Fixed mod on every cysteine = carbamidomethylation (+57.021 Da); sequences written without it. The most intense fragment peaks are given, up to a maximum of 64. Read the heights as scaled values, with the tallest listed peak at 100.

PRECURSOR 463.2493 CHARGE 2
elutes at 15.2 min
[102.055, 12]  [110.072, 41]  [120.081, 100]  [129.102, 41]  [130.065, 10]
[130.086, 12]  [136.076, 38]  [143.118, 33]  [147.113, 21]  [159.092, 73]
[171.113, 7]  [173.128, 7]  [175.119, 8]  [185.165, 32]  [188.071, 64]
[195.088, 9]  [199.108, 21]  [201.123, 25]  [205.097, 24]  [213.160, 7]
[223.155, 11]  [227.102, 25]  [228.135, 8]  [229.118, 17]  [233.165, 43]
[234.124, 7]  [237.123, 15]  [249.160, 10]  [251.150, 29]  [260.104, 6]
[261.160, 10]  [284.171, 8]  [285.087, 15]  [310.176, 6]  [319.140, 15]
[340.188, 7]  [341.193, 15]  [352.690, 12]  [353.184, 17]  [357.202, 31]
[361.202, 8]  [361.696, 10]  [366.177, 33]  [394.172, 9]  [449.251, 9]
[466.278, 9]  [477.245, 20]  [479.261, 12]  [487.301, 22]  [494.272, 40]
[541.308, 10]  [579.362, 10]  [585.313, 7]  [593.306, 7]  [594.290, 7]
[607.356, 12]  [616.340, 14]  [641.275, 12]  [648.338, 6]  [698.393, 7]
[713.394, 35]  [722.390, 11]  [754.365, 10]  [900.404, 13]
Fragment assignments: no assignments
Plausible peptides: no reliable match

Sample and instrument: The sample was taken from Saccharomyces cerevisiae. The study asks how glucose availability, via the Ras-cAMP-PKA pathway, regulates histone H3K4 trimethylation through phosphorylation of the demethylase Jhd2 by the PKA subunit Tpk2. Affinity purification-mass spectrometry of tagged Jhd2 and Tpk2 from yeast was used to find interacting proteins and to map Jhd2 phosphorylation sites (S321, S340). The sample: material: affinity-purified protein complexes from cell lysate; medium: YPD rich medium; time: grown to OD600 1.0; extract: anti-FLAG or IgG bead affinity purification, on-bead trypsin digest. The sample was digested using trypsin. Note that the data were acquired on Q Exactive HF with HCD fragmentation.